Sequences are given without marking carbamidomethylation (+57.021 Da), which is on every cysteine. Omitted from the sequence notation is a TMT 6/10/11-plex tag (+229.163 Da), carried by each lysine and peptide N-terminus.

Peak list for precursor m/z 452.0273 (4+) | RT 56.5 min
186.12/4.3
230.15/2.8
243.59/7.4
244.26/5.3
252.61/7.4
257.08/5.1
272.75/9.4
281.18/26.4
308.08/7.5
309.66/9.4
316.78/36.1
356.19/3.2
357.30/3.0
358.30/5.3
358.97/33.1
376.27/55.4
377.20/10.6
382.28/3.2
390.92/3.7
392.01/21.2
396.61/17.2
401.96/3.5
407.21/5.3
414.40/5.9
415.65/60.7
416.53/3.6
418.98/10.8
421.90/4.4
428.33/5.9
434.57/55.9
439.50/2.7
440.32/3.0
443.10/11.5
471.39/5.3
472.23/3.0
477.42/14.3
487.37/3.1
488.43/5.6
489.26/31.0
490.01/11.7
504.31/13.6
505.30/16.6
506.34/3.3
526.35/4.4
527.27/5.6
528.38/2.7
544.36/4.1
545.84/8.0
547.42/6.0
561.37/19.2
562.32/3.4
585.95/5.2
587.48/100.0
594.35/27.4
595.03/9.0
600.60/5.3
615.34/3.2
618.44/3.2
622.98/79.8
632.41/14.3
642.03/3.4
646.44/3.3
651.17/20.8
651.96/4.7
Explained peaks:
376.27  y1
504.31  y2
561.37  y3
281.18  y3(2+)
632.41  y4
316.78  y4(2+)
415.65  b4(2+)
489.26  b5(2+)
587.48  b7(2+)
622.98  b8(2+)
377.20  y1+i
562.32  y3+i
Best hit: GKDAFPVAGQK - 99%
Modifications: only the fixed ones; Molecular formula: C74[13C]12H140N17[15N]3O21; Explained intensity: 51%; Cleavages seen: 6 of 10; Protein match: UV excision repair protein RAD23 homolog B (RAD23B, P54727); Position in protein: 35-45; Species: Homo sapiens; Precursor neutral mass: 1804.080 Da; Order not shown by the fragments: G1-A4, P6-V7

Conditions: The specimen is from Homo sapiens. Recorded for this sample: fraction: 18. Digest: trypsin. Acquired on Orbitrap Fusion Lumos with CID. The fragment scans are low resolution (about ±0.5 m/z).